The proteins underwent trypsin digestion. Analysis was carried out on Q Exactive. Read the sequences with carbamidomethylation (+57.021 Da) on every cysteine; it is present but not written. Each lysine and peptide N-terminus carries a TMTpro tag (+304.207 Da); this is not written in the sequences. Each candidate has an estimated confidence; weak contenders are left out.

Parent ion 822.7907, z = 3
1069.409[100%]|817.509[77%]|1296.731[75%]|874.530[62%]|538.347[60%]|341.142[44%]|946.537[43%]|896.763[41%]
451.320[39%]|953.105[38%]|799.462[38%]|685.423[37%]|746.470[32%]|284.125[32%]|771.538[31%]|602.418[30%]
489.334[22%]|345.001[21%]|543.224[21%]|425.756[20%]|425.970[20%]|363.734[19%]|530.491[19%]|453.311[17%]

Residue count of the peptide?
Residues: 18.

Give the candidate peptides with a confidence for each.
ALLSGAGPADVYTFNFSK
Probability correct: 0.99

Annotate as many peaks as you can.
internal PAD: 284.125
internal GPAD: 341.142
y1: 451.320
b2: 489.334
y2: 538.347
b3: 602.418
y3: 685.423
b5: 746.470
y4: 799.462
b6: 817.509
b7: 874.530
y5: 946.537

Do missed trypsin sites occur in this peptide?
No, none.